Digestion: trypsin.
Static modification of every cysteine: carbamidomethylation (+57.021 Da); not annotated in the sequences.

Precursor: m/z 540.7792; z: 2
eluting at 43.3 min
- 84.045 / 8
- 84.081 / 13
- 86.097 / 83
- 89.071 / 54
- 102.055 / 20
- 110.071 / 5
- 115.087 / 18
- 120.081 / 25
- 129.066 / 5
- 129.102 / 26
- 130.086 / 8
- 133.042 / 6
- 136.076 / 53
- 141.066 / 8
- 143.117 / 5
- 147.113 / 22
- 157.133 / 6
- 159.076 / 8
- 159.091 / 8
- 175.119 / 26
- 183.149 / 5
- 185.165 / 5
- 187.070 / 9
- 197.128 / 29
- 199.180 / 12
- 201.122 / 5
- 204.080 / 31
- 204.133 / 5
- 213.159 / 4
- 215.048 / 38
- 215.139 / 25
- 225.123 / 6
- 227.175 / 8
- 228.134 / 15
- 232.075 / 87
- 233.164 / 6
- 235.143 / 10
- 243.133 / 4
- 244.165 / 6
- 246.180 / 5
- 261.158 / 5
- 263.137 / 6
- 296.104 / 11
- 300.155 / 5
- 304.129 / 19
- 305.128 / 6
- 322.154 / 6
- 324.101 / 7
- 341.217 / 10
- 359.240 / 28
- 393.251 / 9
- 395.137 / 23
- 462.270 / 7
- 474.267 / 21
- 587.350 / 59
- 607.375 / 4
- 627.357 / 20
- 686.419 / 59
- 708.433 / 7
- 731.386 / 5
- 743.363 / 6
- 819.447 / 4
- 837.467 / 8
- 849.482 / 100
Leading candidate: ACYVLDAIR, probability 99%
PTMs: only the fixed ones; Molecular formula: C47H77N13O14S; Monoisotopic mass: 1079.5434 Da; Mass error: +0.4 ppm; Cleavages seen: 6 of 8; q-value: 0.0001
Ions assigned: 175.119: y1 +R, 359.240: y3 +AI, 474.267: y4 +D, 587.350: y5 +L, 686.419: y6 +V, 849.482: y7 +Y, 232.075: b2 +AC, 395.137: b3 +Y, 204.080: a2, 159.076: internal-DA-CO, 185.165: internal-VL-CO, 187.070: internal-DA, 213.159: internal-VL, 235.143: internal-YV-CO, 263.137: internal-YV, 296.104: internal-CY-CO, 300.155: internal-LDA, 324.101: internal-CY, 86.097: immonium L/I, 133.042: immonium C(cam), 136.076: immonium Y